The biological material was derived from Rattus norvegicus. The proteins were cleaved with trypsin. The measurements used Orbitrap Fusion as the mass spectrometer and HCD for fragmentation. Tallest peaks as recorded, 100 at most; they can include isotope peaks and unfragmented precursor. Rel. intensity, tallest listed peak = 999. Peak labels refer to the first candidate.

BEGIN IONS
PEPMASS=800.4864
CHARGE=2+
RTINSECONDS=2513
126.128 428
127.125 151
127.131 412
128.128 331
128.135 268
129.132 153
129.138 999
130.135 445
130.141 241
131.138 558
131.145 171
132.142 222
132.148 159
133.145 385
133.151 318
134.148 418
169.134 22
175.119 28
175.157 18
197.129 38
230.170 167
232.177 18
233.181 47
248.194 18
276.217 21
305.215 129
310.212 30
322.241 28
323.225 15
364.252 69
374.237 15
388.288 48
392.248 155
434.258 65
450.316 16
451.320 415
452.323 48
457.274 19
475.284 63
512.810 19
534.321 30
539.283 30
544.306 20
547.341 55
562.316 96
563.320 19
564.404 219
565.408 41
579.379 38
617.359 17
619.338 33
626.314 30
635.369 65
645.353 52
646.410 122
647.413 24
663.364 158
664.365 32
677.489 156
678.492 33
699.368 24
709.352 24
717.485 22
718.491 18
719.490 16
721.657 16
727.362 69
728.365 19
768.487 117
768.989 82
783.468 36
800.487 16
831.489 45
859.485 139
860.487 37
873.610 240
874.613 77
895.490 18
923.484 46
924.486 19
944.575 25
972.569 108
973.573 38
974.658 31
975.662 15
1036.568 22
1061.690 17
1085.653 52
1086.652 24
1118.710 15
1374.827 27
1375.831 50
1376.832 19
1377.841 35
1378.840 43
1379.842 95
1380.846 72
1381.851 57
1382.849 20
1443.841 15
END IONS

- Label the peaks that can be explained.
  451.320 [y1 +K[TMTpro]], 564.404 [y2 +L], 677.489 [y3 +I], 873.610 [y5 +PV], 974.658 [y6 +T], 1061.690 [y7 +S], 392.248 [b1 +[TMTpro]-S], 539.283 [b2 +M[Oxidation]], 626.314 [b3 +S], 727.362 [b4 +T], 923.484 [b6 +PV], 1036.568 [b7 +I], 475.284 [b2-64], 562.316 [b3-64], 663.364 [b4-64], 709.352 [b4-18], 859.485 [b6-64], 972.569 [b7-64], 1085.653 [b8-64], 364.252 [a1], 699.368 [a4], 895.490 [a6], 768.487 [p-64^2], 800.487 [p^2], 310.212 [int PVI], 305.215 [intact tag], 126.128 [tag reporter], 127.125 [tag reporter], 127.131 [tag reporter], 128.128 [tag reporter], 128.135 [tag reporter], 129.132 [tag reporter], 129.138 [tag reporter], 130.135 [tag reporter], 130.141 [tag reporter], 131.138 [tag reporter], 131.145 [tag reporter], 132.142 [tag reporter], 132.148 [tag reporter], 133.145 [tag reporter], 133.151 [tag reporter], 134.148 [tag reporter], 452.323 [y1+i], 563.320 [b3-64+i], 565.408 [y2+i], 664.365 [b4-64+i], 678.492 [y3+i], 728.365 [b4+i], 768.989 [p-64^2+i], 860.487 [b6-64+i], 874.613 [y5+i], 924.486 [b6+i], 973.573 [b7-64+i], 975.662 [y6+i], 1086.652 [b8-64+i]

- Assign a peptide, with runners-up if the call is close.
  [TMTpro]-SM[Oxidation]STPVILK[TMTpro] 99%

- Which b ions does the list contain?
  b1, b2, b3, b4, b6 and b7.

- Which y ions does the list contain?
  y1, y2, y3, y5, y6 and y7.

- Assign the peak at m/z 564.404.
  Ion y2 is the peak at m/z 564.404: the last 2 residues (LK), charge 1+.

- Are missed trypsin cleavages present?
  No site was missed.